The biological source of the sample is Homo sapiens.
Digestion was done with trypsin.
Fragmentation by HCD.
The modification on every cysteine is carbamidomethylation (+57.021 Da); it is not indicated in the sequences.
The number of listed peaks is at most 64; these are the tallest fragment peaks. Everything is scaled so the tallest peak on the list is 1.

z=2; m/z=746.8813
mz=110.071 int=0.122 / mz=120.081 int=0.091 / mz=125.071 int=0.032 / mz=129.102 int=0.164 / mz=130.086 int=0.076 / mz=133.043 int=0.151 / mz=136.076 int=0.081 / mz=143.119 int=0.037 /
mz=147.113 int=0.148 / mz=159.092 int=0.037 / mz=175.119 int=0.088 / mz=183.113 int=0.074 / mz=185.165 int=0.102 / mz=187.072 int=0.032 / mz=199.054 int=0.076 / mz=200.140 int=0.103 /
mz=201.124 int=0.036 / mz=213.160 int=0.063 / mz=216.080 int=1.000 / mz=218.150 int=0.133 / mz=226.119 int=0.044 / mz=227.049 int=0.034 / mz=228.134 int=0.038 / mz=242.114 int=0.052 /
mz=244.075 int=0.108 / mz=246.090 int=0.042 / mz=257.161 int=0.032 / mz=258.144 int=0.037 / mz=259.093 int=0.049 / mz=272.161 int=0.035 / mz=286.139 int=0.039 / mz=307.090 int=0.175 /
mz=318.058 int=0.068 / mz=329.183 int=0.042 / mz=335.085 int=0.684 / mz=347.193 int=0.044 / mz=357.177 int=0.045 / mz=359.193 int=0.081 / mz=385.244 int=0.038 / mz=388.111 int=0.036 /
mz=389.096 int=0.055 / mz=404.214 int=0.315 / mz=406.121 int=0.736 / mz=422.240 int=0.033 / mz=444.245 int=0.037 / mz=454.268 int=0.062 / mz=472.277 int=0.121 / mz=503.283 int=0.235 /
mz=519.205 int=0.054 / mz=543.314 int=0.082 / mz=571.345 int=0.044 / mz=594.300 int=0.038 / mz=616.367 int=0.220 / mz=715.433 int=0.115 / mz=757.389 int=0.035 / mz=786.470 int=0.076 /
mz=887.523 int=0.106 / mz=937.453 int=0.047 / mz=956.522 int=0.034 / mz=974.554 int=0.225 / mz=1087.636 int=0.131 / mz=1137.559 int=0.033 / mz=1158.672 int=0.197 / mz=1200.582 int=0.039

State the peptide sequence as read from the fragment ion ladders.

Precursor neutral mass is 1491.748 Da (m/z 746.8813, charge state 2+).

y series | from C-terminus | start H2O + H+ (19.018):
y1 147.113: +128.095 = K
y2 218.150: +71.037 = A
y3 347.193: +129.043 = E
y4 404.214: +57.021 = G
y5 503.283: +99.069 = V
y6 616.367: +113.084 = L/I
y7 715.433: +99.066 = V
y8 786.470: +71.037 = A
y9 887.523: +101.053 = T
y10 974.554: +87.031 = S
y11 1087.636: +113.082 = L/I
y12 1158.672: +71.036 = A
Interval from the last y ion to the full peptide (MH+): 334.08 = a stretch of undetermined residues

The b series goes from the N-terminus, and its starting value is a proton (1.007):
b(n) 335.085: +334.078 = a stretch of undetermined residues
b(n) 406.121: +71.036 = A
b(n) 519.205: +113.084 = L/I

What the steps support is [gap 334.078]ALSTAVLVGEAK; they leave the rest open. Any L could be I.

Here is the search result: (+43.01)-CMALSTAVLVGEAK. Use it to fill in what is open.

- (+43.01)-C(+57.02)M: calculated 334.077, observed 334.078
The whole peptide comes to 1491.743 Da, against 1491.748 measured.

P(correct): 99%
Ion assignments: {"y1-H2O": 129.10, "y1-NH3": 130.09, "immonium C(cam)": 133.04, "y1": 147.11, "int VL-CO": 185.17, "int GE": 187.07, "y2-H2O": 200.14, "y2-NH3": 201.12, "int VL": 213.16, "y2": 218.15, "int ALS": 272.16, "int VGE": 286.14, "a2": 307.09, "y3-H2O": 329.18, "b2": 335.09, "y3": 347.19, "int VGEA": 357.18, "int STAV": 359.19, "int TAVL": 385.24, "b3-H2O": 388.11, "y4": 404.21, "b3": 406.12, "y5": 503.28, "b4": 519.21, "y6": 616.37, "y7": 715.43, "y8": 786.47, "y9": 887.52, "y10": 974.55, "y11": 1087.64, "y12": 1158.67}